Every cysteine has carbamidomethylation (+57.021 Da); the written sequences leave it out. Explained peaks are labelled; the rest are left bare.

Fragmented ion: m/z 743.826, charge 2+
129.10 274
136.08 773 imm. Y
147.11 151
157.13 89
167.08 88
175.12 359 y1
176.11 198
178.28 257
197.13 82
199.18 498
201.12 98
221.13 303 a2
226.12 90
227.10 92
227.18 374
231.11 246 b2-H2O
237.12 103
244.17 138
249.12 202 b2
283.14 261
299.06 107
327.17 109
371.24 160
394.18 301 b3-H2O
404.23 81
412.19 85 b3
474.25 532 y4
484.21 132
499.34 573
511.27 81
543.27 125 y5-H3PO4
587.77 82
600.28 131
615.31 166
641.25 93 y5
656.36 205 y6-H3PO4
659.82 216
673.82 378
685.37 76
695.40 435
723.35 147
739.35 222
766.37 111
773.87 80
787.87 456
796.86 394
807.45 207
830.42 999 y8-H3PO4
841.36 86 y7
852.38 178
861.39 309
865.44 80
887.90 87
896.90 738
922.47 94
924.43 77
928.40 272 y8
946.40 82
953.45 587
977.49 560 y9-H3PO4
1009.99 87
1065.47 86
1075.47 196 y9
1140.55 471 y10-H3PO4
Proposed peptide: FTYFSSLS[+79.9663]PMAR - 99%
Elemental formula: C65H96N15O21PS | Bond coverage: 7 of 11

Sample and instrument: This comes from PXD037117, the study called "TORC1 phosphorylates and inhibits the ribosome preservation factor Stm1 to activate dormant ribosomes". The study's record names Saccharomyces cerevisiae and Homo sapiens. Conditions of this sample: extract: phosphopeptides (Fe(III)-IMAC enrichment). Instrument for these spectra: Orbitrap Fusion Lumos.